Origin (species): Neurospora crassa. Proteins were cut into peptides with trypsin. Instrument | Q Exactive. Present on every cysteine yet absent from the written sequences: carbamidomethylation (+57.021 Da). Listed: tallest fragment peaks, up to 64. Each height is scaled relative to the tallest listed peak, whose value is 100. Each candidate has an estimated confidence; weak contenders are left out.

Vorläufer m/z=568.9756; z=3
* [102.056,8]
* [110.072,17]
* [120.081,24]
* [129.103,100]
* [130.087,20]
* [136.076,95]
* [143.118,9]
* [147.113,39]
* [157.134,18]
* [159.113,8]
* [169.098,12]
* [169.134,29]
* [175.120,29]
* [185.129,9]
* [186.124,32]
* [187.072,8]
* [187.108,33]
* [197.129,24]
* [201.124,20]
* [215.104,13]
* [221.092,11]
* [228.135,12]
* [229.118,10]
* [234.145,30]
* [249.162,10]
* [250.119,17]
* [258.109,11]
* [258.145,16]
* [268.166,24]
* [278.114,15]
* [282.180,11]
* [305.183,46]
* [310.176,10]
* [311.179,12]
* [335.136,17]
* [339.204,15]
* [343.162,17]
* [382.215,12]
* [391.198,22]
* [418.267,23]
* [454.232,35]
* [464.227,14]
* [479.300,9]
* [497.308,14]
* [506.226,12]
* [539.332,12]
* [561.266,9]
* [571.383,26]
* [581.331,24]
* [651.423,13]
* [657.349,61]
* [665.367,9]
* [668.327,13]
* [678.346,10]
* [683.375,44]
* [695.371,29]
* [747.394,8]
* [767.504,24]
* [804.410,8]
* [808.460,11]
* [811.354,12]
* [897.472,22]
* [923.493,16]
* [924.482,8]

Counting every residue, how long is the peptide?
The peptide is 16 residues long.

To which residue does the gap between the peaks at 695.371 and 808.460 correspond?
Peak-to-peak difference 113.089; matches leucine or isoleucine (L/I), residue mass 113.084.

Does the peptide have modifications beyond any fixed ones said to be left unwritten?
No, none.

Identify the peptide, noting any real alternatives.
KTPVAADVDLNYIASK 99%

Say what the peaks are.
- 147.113: y(1)
- 234.145: y(2)
- 305.183: y(3)
- 418.267: y(4)
- 581.331: y(5)
- 695.371: y(6)
- 808.460: y(7)
- 923.493: y(8)
- 497.308: b(5)
- 249.162: b(5)^2
- 683.375: b(7)
- 897.472: b(9)
- 129.103: y(1)-H2O
- 130.087: y(1)-NH3
- 201.124: y(4)-NH3^2
- 678.346: y(6)-NH3
- 310.176: b(3)-NH3
- 479.300: b(5)-H2O
- 665.367: b(7)-H2O
- 258.109: internal AAD
- 268.166: internal PVA
- 339.204: internal PVAA
- 343.162: internal DLN
- 391.198: internal LNY
- 454.232: internal PVAAD
- 506.226: internal DLNY
- 136.076: imm Y

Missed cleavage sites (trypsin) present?
Number missed: 1, directly after K1.

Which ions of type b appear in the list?
b5, b7 and b9.